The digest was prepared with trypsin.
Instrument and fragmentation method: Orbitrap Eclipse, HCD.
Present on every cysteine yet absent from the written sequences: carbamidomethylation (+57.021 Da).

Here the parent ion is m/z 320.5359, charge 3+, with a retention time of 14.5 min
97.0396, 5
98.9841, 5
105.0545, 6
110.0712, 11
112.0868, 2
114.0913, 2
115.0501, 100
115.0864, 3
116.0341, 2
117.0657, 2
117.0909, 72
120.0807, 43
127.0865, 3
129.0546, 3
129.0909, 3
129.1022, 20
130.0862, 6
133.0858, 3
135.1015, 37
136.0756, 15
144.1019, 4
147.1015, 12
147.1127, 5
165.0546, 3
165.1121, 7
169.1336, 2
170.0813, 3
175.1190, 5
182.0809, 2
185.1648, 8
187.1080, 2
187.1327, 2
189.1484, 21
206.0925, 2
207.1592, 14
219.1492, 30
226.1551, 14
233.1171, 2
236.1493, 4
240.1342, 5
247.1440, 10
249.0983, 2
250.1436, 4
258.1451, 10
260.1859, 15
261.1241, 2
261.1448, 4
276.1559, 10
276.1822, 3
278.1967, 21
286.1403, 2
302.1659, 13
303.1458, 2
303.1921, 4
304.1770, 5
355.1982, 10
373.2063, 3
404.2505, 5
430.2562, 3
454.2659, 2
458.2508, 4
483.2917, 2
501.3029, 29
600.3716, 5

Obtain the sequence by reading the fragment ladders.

The neutral mass is 958.586 Da for the 3+ precursor at m/z 320.5359.

Take water plus a proton (19.018) as the start and read the y series from the C-terminus:
y1 147.1127: +128.0949 = K
y2 276.1559: +129.0432 = E
y3 404.2505: +128.0946 = K
y4 501.3029: +97.0524 = P
y5 600.3716: +99.0687 = V
Difference between MH+ and the last y ion: 359.22 = residues left unassigned

Sequence with mass gaps: [359.22 Da]VPKEK.

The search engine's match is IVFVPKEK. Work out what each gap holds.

359.22: IVF, 359.221 by calculation
The peptide's calculated mass is 958.585 Da.

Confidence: 0.99
Identified fragments: 120.0807 [imm F] | 501.3029 [y4] | 129.1022 [y1-H2O] | 258.1451 [y2-H2O] | 276.1559 [y2] | 185.1648 [a2] | 130.0862 [y1-NH3] | 147.1127 [y1] | 600.3716 [y5] | 404.2505 [y3] | 483.2917 [y4-H2O]